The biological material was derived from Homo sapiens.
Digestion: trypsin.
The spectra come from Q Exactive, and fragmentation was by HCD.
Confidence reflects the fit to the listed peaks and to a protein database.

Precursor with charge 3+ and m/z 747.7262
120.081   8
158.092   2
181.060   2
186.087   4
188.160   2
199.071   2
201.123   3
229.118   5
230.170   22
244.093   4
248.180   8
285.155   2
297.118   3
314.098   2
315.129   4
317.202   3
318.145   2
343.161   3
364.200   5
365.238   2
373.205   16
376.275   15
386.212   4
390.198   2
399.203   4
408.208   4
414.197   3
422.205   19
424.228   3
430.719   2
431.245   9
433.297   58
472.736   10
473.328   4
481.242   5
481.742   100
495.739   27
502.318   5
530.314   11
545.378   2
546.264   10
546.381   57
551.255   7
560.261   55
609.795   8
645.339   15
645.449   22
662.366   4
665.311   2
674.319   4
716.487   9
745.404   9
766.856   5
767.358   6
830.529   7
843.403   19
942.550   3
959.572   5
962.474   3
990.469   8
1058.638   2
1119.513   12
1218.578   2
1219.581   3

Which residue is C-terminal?
Lysine (K).

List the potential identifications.
(tmt)-SNVDM(ox)DFEVENAVLGK(tmt) [90%]

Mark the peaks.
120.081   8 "imm F"
158.092   2 "?"
181.060   2 "?"
186.087   4 "?"
188.160   2 "?"
199.071   2 "?"
201.123   3 "?"
229.118   5 "?"
230.170   22 "tag ion"
244.093   4 "?"
248.180   8 "?"
285.155   2 "internal NAV"
297.118   3 "internal ENA-H2O"
314.098   2 "?"
315.129   4 "internal ENA"
317.202   3 "b1+"
318.145   2 "?"
343.161   3 "internal VEN"
364.200   5 "?"
365.238   2 "?"
373.205   16 "?"
376.275   15 "y1+"
386.212   4 "?"
390.198   2 "?"
399.203   4 "?"
408.208   4 "?"
414.197   3 "internal VENA"
422.205   19 "?"
424.228   3 "?"
430.719   2 "?"
431.245   9 "b2+"
433.297   58 "y2+"
472.736   10 "?"
473.328   4 "?"
481.242   5 "?"
481.742   100 "?"
495.739   27 "?"
502.318   5 "a3+"
530.314   11 "b3+"
545.378   2 "?"
546.264   10 "?"
546.381   57 "y3+"
551.255   7 "?"
560.261   55 "?"
609.795   8 "?"
645.339   15 "b4+"
645.449   22 "y4+"
662.366   4 "?"
665.311   2 "?"
674.319   4 "?"
716.487   9 "y5+"
745.404   9 "?"
766.856   5 "?"
767.358   6 "?"
830.529   7 "y6+"
843.403   19 "b6-CH4SO+"
942.550   3 "y7-NH3+"
959.572   5 "y7+"
962.474   3 "?"
990.469   8 "b7-CH4SO+"
1058.638   2 "y8+"
1119.513   12 "b8-CH4SO+"
1218.578   2 "b9-CH4SO+"
1219.581   3 "b9-CH4SO+ iso1"

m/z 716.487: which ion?
Ion: y5+. m/z: 716.487. Corresponds to the last 5 residues (AVLGK), charge 1+.